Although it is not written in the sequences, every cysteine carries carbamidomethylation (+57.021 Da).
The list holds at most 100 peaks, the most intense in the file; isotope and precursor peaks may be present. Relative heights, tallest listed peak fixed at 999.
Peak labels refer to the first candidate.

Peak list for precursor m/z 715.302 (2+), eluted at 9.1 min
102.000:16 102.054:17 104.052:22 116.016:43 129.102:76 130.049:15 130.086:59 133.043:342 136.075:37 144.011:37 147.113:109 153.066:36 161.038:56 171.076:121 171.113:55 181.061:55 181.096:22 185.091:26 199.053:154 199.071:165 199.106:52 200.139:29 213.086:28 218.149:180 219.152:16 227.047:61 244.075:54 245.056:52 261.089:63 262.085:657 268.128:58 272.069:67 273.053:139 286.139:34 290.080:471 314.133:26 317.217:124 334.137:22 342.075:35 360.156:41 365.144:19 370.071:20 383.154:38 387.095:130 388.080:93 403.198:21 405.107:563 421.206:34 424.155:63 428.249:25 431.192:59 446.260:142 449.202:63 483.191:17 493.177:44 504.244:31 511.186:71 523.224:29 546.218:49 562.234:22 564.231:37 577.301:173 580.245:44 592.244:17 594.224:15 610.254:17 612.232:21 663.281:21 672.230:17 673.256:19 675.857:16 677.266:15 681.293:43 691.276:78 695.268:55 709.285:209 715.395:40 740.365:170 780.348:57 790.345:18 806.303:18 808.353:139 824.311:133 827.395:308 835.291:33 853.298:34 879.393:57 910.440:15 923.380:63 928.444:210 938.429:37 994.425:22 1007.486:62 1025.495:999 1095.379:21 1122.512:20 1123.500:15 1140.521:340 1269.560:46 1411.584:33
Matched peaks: y1 (147.113), y2 (218.149), y3 (317.217), y4 (446.260), y5 (577.301), y6 (740.365), y7 (827.395), y8 (928.444), y9 (1025.495), y10 (1140.521), y11 (1269.560), b2 (290.080), b3 (405.107), b7 (853.298), y1-H2O (129.102), y1-NH3 (130.086), y2-H2O (200.139), y4-H2O (428.249), y8-H2O (910.440), y9-H2O (1007.486), y9-H2O++ (504.244), y10-H2O (1122.512), y10-NH3 (1123.500), b2-H2O (272.069), b3-H2O (387.095), b6-H2O (672.230), b7-H2O (835.291), b9-H2O (1095.379), a1 (133.043), a2 (262.085), int. VA (171.113), int. PT-H2O (181.096), int. DP-CO (185.091), int. PT (199.106), int. DP (213.086), int. ME (261.089), int. PTS-H2O (268.128), int. PTS (286.139), int. DPT (314.133), int. MEV (360.156), int. YME (424.155), int. MEVA (431.192), int. PTSY (449.202), int. TSYM (483.191), int. SYME (511.186), int. YMEV (523.224), int. PTSYM (580.245), int. PTSYME (709.285), imm E (102.054), imm M (104.052), imm Y (136.075), y2 isotope (219.152)
Potential peptides: {"CEDPTSYMEVAK": "high"}
Modifications: only the fixed ones
Theoretical neutral mass: 1428.5901 Da
Bonds covered: 11 of 11
Measured neutral mass: 1428.589 Da

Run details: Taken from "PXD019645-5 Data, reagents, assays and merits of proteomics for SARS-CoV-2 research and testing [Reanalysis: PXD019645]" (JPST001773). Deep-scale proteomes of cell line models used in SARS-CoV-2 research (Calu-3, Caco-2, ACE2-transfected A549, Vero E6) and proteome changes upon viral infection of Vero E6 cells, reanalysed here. The protein sample was treated with trypsin for digestion. The data come from Orbitrap Fusion Lumos.